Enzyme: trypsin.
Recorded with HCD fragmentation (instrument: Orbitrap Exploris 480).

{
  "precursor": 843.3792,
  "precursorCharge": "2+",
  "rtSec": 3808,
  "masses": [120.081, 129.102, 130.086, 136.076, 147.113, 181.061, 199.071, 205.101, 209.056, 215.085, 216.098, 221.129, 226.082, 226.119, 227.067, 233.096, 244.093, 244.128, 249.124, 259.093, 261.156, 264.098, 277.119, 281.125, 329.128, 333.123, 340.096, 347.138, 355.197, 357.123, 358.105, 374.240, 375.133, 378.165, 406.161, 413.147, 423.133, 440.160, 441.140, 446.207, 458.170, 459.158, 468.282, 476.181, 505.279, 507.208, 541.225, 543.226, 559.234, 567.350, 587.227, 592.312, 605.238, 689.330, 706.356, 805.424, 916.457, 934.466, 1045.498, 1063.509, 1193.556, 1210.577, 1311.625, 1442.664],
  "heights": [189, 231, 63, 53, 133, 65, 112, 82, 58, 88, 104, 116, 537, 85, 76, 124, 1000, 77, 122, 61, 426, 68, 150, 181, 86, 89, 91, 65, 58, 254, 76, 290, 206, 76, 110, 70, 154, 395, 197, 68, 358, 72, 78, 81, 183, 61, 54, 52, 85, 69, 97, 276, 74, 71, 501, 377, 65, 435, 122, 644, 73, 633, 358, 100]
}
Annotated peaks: y1 +K (147.113); y2 +N (261.156); y3 +L (374.240); y4 +M (505.279); y5 +S (592.312); y6 +N (706.356); y7 +V (805.424); y8 +E (934.466); y9 +E (1063.509); y10 +F (1210.577); y11 +T (1311.625); y12 +M (1442.664); b2 +EN (244.093); b3 +M (375.133); b4 +T (476.181); y1-18 (129.102); y1-17 (130.086); y2-17 (244.128); y6-17 (689.330); y8-18 (916.457); y9-18 (1045.498); y10-17 (1193.556); b2-18 (226.082); b2-17 (227.067); b3-18 (357.123); b3-17 (358.105); b4-18 (458.170); b4-17 (459.158); b5-18 (605.238); a2 (216.098); a3 (347.138); int MT-28 (205.101); int MT-18 (215.085); int TF-28 (221.129); int MT (233.096); int TF (249.124); int EE (259.093); int FE (277.119); int NSM (333.123); int TFE (378.165); int FEE (406.161); int NSML (446.207); int TFEE (507.208); imm. F (120.081)
Proposed sequence: ENMTFEEVNSMLNK [99%]
Calculated mass: 1684.7437 Da
Mass error: +0.1 ppm
Intensity explained: 82%
Order not fixed by the main ion series: E1-N2